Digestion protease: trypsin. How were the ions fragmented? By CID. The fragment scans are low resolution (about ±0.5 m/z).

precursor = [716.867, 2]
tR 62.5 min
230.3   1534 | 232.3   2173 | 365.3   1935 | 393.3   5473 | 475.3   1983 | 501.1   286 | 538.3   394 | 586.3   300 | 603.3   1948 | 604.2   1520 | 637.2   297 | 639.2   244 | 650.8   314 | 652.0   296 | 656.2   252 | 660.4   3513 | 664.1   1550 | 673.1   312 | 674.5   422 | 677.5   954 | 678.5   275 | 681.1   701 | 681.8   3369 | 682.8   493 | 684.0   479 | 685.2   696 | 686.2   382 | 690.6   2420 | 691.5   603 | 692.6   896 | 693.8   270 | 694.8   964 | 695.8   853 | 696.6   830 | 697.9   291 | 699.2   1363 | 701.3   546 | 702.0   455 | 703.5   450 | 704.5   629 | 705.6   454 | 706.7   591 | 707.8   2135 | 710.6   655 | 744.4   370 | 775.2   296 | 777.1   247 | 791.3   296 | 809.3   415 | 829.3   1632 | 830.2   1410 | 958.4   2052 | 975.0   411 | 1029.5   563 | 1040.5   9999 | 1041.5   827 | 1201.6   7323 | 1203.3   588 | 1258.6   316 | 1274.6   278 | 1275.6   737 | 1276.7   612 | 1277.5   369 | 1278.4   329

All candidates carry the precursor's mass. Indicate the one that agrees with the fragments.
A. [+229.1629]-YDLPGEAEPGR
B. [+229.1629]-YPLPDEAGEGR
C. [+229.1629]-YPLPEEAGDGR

C fits best. Series b and y, matched ions: 6 for A, 7 for B and 12 for C.

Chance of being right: 99%
Peak identities:
- 232.3: y2
- 475.3: y5
- 1040.5: y10
- 393.3: b1
- 603.3: b3
- 829.3: b5
- 958.4: b6
- 1029.5: b7
- 1201.6: b9
- 1258.6: b10
- 365.3: a1
- 707.8: precursor-H2O^2
- 1041.5: y10 iso1